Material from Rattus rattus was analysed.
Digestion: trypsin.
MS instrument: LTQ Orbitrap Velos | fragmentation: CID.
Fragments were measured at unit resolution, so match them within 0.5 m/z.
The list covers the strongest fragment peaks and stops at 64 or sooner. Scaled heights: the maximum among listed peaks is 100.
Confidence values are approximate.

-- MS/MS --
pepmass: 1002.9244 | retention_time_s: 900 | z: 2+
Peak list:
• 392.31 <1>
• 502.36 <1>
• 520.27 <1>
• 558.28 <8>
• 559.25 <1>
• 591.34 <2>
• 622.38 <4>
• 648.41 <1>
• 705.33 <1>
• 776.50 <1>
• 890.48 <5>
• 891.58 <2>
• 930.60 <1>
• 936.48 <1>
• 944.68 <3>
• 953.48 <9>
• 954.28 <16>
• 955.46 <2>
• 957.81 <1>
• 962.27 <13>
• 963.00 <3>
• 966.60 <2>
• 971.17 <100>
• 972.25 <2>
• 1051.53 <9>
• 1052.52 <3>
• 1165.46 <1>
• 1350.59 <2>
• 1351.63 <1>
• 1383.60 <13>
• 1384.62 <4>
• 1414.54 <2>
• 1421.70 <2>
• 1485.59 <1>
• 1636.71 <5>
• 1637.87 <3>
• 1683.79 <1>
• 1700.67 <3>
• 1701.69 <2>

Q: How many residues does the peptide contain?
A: 16 residues long.

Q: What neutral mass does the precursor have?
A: Applying (m/z − 1.00728) × 2 yields 2003.834 Da.

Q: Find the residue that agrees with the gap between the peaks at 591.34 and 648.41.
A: Difference 57.07, in line with glycine (G) (residue mass 57.02).

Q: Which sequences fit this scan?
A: [iTRAQ8plex]-SQAGGAC[Carbamidomethyl]DC[Carbamidomethyl]GDSNVM[Oxidation]R
Assignment confidence: 99%

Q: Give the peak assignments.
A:
  392.31 b1
  502.36 b2-18
  591.34 b3
  622.38 y5
  648.41 b4
  954.28 y8
  955.46 y8 M+1
  1051.53 b8
  1052.52 b8 M+1
  1383.60 b11
  1384.62 b11 M+1
  1414.54 y13
  1683.79 b14

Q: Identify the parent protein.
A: E3 ubiquitin-protein ligase (Ubr3, D4A7F0, Rattus norvegicus), residues 161 to 176.

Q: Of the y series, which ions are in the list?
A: y5, y8 and y13.

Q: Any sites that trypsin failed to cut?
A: No missed sites.

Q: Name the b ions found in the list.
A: b1, b3, b4, b8, b11 and b14.